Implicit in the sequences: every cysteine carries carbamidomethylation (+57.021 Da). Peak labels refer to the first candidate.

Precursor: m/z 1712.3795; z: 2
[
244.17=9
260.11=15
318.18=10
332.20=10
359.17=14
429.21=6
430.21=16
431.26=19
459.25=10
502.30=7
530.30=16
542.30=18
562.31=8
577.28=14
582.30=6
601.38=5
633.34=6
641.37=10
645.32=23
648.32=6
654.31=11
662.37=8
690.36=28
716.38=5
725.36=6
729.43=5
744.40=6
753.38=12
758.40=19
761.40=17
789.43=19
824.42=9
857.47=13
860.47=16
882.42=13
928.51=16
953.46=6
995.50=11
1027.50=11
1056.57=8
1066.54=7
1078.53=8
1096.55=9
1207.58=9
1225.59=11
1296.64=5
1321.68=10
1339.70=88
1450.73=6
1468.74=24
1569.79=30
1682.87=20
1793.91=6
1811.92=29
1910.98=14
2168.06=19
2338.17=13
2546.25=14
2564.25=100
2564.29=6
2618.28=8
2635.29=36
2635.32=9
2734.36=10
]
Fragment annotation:
244.17,y2
260.11,b2
318.18,VAF internal
332.20,AFL internal
359.17,b3
430.21,b4
431.26,VAFL internal
459.25,y5
530.30,y6
577.28,b5
645.32,y7
654.31,PEGIEQ internal
662.37,a6
690.36,b6
758.40,y8
789.43,b7
857.47,y9
860.47,b8
928.51,y10
1056.57,y11
1321.68,y13-H2O
1339.70,y13
1450.73,y14-H2O
1468.74,y14
1569.79,y15
1682.87,y16
1793.91,y17-H2O
1811.92,y17
1910.98,y18
2338.17,y22
2564.29,y24
2618.28,y25-NH3
2635.32,y25
Putative IDs:
1. MQVAFLVAPEGIEQVELTEPWQAVIDAGGTPK, 0.99
PTMs: none
Elemental formula: C155H243N37O48S
Calculated mass: 3422.7432 Da
Mass error: +0.4 ppm
Share of listed intensity explained: 58%
Bond coverage: 22 of 31
Taxon: Streptomyces rimosus
Observed mass: 3422.744 Da
Stretches of unproven order: M1-Q2, P9-E10, G11-Q14, P20-W21, G28-T30, P31-K32

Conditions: Organism of origin: Streptomyces rimosus subsp. rimosus. Cleavage enzyme: trypsin. Source instrument: Q Exactive HF. These are deconvoluted peaks, so an ion of higher charge, the precursor included, can appear at its 1+ m/z.